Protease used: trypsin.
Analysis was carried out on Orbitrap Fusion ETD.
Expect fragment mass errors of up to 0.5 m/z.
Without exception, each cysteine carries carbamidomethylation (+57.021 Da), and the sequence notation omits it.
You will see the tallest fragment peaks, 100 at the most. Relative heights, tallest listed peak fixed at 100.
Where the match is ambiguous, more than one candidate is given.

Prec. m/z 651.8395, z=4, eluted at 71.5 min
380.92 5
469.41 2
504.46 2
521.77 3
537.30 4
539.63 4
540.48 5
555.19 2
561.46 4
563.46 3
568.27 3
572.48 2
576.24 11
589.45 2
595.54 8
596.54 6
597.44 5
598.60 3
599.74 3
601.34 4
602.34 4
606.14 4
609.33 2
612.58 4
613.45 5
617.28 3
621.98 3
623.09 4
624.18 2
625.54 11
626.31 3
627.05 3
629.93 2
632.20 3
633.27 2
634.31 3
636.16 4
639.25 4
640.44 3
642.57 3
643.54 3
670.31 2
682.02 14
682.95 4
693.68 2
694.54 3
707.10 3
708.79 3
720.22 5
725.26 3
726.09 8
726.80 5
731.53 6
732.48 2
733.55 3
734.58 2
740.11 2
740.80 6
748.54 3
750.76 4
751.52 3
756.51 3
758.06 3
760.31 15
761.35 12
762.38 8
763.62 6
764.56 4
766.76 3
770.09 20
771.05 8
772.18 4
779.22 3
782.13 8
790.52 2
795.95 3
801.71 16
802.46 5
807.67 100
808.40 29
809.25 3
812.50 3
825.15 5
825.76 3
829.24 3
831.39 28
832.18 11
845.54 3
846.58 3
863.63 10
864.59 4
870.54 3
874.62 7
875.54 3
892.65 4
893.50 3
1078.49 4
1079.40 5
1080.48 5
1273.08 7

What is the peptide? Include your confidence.
IALMGHSFGGATVLQALSEDQRFR
Estimated probability: 99%
Lower-ranked matches: none found

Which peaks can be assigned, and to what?
625.54 → y10(2+)
682.02 → y11(2+)
726.09 → y20(3+)
770.09 → y21(3+)
782.13 → y13(2+)
807.67 → y22(3+)
808.40 → y14-H2O(2+)
831.39 → y23(3+)

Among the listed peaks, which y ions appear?
y10, y11, y13, y20, y21, y22 and y23.

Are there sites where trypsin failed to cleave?
The sequence shows 1: after R22.